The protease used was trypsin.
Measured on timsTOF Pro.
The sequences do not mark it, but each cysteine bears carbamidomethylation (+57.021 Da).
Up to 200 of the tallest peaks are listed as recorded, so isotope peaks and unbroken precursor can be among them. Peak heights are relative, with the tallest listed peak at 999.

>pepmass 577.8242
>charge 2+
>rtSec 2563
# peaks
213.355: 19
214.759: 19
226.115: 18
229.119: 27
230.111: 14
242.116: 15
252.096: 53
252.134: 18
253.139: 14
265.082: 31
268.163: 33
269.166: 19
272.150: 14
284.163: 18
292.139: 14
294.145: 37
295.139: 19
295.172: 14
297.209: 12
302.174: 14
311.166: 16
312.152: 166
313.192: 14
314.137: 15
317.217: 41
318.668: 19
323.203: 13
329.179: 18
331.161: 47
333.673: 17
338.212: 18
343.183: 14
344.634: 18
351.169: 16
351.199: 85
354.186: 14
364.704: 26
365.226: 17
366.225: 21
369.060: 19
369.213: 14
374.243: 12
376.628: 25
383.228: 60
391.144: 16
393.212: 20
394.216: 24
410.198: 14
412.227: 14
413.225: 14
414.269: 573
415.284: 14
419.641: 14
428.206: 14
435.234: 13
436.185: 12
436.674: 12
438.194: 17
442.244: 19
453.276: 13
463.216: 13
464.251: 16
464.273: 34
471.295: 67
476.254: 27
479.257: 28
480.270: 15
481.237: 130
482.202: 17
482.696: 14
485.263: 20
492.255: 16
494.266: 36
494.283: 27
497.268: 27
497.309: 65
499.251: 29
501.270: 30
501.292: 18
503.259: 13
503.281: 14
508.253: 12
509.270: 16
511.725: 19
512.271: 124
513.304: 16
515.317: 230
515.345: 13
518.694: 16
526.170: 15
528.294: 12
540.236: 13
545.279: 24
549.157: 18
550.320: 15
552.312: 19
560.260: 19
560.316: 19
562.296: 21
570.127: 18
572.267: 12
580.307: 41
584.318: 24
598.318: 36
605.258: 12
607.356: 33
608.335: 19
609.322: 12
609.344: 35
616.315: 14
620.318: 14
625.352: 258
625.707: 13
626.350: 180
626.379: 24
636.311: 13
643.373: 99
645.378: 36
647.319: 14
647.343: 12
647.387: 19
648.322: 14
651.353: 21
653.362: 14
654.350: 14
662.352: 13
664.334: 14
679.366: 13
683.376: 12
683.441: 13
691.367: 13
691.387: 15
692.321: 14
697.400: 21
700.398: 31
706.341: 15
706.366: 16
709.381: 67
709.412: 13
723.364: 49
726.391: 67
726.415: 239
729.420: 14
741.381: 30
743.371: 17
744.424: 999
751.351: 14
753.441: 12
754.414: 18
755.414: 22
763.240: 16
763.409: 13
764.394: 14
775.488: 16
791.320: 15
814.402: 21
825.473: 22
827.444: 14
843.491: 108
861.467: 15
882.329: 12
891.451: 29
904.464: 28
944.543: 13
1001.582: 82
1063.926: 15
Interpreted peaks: TQ internal = 230.111, PAV internal = 268.163, a(3) = 284.163, b(3)-18 = 294.145, b(3) = 312.152, y(6)-18^2 = 313.192, y(3) = 317.217, VTQ internal = 329.179, TQT internal = 331.161, TPAV internal = 369.213, b(4)-18 = 393.212, y(4) = 414.269, y(9)-17^2 = 464.251, b(5)-18 = 494.266, y(5)-18 = 497.309, b(5) = 512.271, y(10)-18^2 = 513.304, y(5) = 515.317, y(6) = 643.373, b(7)-18 = 723.364, y(7)-18 = 726.415, b(7) = 741.381, y(7) = 744.424, y(8)-18 = 825.473, y(8) = 843.491, b(9)-18 = 891.451, y(9) = 944.543
Assignment: [-17.0265]-QVTVTQTPAVK
Assignment confidence: 99%
PTMs: cyclisation to pyroglutamate on the N-terminus
Molecular formula: C51H87N13O17
Calculated mass: 1153.6343 Da
Backbone bonds with an ion: 7 of 10